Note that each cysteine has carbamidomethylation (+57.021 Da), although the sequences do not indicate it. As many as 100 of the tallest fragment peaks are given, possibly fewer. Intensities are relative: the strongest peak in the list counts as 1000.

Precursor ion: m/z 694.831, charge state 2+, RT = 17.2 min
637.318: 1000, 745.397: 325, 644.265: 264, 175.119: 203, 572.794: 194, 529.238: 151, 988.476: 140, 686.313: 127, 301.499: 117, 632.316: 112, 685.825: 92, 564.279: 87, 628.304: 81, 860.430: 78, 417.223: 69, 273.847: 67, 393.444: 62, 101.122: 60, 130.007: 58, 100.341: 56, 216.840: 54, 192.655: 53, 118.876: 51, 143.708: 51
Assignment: DERGADLSQGGQR (99%)
Molecular formula: C53H89N21O23
Calculated mass: 1387.6440 Da
Share of listed intensity explained: 82%
Backbone bonds with an ion: 8 of 12
Precursor neutral mass: 1387.647 Da
Termini: one end was not made by the enzyme
Order taken from the database: G4-A5, S8-Q9, G10-Q12
Fragment matches: 637.318 y12^2, 745.397 y7, 644.265 b6, 175.119 y1, 572.794 y11^2, 529.238 b5, 988.476 y10, 686.313 parent-17^2, 632.316 y6, 685.825 parent-18^2, 564.279 y11-17^2, 628.304 y12-18^2, 860.430 y8, 417.223 y4

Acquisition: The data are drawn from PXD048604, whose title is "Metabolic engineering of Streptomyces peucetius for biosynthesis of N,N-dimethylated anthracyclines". Sample: Streptomyces peucetius subsp. caesius. Protein digestion was performed with trypsin. Mass spectrometer Q Exactive HF, fragmentation HCD.